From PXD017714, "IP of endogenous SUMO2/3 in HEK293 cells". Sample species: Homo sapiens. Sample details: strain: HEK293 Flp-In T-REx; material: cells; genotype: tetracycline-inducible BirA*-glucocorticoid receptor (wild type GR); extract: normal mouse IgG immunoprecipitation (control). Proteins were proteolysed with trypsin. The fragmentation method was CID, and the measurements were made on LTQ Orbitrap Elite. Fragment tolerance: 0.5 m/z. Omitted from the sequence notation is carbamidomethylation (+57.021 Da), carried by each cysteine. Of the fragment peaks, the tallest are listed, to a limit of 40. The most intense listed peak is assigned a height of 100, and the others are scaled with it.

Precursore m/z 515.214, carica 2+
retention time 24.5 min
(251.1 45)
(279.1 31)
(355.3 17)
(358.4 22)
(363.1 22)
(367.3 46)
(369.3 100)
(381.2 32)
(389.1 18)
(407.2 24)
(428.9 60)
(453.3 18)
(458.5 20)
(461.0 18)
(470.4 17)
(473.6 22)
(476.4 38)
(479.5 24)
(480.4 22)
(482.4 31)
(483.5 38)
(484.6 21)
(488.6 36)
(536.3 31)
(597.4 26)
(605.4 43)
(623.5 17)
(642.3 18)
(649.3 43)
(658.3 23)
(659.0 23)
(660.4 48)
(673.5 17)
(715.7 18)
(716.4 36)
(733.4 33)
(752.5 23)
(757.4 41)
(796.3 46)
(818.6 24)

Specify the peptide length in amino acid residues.
8 residues long.

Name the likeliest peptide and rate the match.
1. DYQELM(ox)NT (secure)

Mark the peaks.
| m/z | ion |
|---|---|
| 381.2 | y3 |
| 279.1 | b2 |
| 407.2 | b3 |
| 536.3 | b4 |
| 649.3 | b5 |
| 796.3 | b6 |
| 363.1 | y3-H2O |
| 389.1 | b3-H2O |
| 251.1 | a2 |

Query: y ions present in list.
y3.